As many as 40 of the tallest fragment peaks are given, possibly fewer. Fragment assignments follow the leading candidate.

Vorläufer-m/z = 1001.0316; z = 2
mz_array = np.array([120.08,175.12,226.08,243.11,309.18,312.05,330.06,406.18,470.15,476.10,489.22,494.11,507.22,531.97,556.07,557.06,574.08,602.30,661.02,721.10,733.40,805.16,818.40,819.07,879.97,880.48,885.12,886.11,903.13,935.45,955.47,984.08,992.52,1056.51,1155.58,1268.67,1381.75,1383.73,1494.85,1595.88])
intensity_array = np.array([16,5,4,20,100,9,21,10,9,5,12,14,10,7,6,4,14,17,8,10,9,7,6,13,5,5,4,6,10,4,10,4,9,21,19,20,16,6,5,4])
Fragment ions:
ion	m/z
y1	175.12
y7	818.40
y8	955.47
y9	1056.51
y10	1155.58
y11	1268.67
y12	1381.75
y14	1595.88
y15++	879.97
b2	243.11
b3	406.18
b4	507.22
b6	733.40
b2-NH3	226.08
b4-H2O	489.22
b5-H2O	602.30
p-NH3++	992.52
Match: NQYTIIIVTHNMQQAAR
Confidence: 99%
Modifications: none
Molecular formula: C86H141N27O26S
Error: +11.2 ppm
Matched intensity: 41%
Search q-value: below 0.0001
Measured neutral mass: 2000.049 Da

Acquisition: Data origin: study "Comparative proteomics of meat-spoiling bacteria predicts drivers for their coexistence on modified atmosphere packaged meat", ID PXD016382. Digest: trypsin. These are HCD spectra acquired on Q Exactive HF-X.